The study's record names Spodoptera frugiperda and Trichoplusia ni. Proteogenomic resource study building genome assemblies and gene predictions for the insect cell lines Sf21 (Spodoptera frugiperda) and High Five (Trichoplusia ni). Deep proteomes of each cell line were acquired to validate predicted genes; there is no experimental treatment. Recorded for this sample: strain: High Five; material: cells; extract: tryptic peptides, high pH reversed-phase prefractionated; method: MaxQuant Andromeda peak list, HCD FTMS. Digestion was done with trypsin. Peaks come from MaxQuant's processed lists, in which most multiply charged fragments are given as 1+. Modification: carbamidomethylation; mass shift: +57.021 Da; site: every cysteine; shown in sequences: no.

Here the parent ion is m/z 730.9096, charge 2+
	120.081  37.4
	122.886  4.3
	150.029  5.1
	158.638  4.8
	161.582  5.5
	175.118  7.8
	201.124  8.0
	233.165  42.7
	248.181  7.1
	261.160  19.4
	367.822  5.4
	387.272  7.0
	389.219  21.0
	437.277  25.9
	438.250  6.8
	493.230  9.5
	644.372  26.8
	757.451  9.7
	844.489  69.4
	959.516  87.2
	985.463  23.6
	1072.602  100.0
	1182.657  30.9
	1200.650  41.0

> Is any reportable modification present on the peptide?
No, none.

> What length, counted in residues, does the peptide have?
Number of residues: 12.

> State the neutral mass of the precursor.
With 1.00728 as the proton mass, (m/z − 1.00728) × 2 = 1459.805 Da.

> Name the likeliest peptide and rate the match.
FLQLDSLQELVR
Assignment confidence: 0.99

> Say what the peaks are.
175.118: y1, 387.272: y3, 644.372: y5, 757.451: y6, 844.489: y7, 959.516: y8, 1072.602: y9, 1200.650: y10, 261.160: b2, 389.219: b3, 1182.657: y10-H2O, 233.165: a2, 201.124: internal-SL, 120.081: imm(F)